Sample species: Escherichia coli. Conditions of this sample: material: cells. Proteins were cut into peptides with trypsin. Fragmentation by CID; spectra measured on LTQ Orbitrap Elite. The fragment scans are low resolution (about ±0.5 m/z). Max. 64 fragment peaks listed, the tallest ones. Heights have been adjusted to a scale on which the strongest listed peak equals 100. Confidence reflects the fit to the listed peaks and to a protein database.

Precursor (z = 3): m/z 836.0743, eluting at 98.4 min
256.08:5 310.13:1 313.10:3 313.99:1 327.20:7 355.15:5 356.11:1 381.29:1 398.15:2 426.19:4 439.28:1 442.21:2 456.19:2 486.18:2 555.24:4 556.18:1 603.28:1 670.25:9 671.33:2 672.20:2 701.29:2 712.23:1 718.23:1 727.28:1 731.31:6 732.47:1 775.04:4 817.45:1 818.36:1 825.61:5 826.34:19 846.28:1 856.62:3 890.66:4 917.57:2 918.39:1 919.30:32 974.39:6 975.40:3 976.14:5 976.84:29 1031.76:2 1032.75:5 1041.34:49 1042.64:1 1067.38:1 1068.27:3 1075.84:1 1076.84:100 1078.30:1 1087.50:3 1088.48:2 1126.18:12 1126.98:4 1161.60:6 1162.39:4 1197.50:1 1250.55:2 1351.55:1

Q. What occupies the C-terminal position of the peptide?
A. Lysine [K].

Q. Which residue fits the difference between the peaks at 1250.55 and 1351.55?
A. With a residue mass of 101.05, threonine (T) matches the gap of 101.00.

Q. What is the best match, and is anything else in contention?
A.
  IAAVAEDGEPCVTYIGADGAGHYVK (confidence 0.99)

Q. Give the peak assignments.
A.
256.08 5 b3
310.13 1 ?
313.10 3 ?
313.99 1 ?
327.20 7 a4
355.15 5 b4
356.11 1 b4 iso1
381.29 1 ?
398.15 2 ?
426.19 4 b5
439.28 1 ?
442.21 2 ?
456.19 2 ?
486.18 2 ?
555.24 4 b6
556.18 1 b6 iso1
603.28 1 ?
670.25 9 b7
671.33 2 b7 iso1
672.20 2 ?
701.29 2 ?
712.23 1 ?
718.23 1 ?
727.28 1 ?
731.31 6 y7
732.47 1 y7 iso1
775.04 4 ?
817.45 1 ?
818.36 1 ?
825.61 5 ?
826.34 19 y16^2
846.28 1 ?
856.62 3 ?
890.66 4 ?
917.57 2 ?
918.39 1 ?
919.30 32 y18^2
974.39 6 y10
975.40 3 y10 iso1
976.14 5 ?
976.84 29 y19^2
1031.76 2 ?
1032.75 5 ?
1041.34 49 y20^2
1042.64 1 ?
1067.38 1 ?
1068.27 3 ?
1075.84 1 ?
1076.84 100 y21^2
1078.30 1 ?
1087.50 3 y11
1088.48 2 y11 iso1
1126.18 12 y22^2
1126.98 4 ?
1161.60 6 y23^2
1162.39 4 ?
1197.50 1 ?
1250.55 2 y12
1351.55 1 y13

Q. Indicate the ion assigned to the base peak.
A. The identity of the m/z 1076.84 peak is y21^2: the last 21 residues (AEDGEPCVTYIGADGAGHYVK), charge 2+.